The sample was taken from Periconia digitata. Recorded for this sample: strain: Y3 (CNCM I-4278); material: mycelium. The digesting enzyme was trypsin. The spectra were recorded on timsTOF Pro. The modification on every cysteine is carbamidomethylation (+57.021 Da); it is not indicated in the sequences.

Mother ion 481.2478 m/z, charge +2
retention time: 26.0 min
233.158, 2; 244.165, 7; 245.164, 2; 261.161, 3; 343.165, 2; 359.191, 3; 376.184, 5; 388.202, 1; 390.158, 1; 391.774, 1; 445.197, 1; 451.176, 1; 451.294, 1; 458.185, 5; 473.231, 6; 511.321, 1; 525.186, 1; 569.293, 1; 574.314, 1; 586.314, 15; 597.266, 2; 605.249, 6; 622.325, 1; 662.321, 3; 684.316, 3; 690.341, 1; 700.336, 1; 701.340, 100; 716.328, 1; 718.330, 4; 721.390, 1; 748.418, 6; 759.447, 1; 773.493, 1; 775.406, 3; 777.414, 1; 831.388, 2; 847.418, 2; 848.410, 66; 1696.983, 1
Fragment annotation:
ion	m/z
y2 +PK	244.165
y3 +D	359.191
y4 +N	473.231
y5 +L	586.314
y6 +D	701.340
y7 +F	848.410
b2 +LF	261.161
b3 +D	376.184
b6 +LND	718.330
y5-NH3	569.293
y6-NH3	684.316
y7-NH3	831.388
a6	690.341
internal DLND	458.185
Call: LFDLNDPK [0.99]
PTMs: none | Chemical formula: C44H68N10O14 | Theoretical neutral mass: 960.4916 Da | Intensity explained: 82% | Backbone bonds with an ion: 6 of 7 | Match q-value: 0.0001 | From protein: Mitochondrial import inner membrane translocase subunit TIM16 (PDIGIT_LOCUS13828, A0A9W4URR3) | Position in protein: 126-133 | Precursor neutral mass: 960.481 Da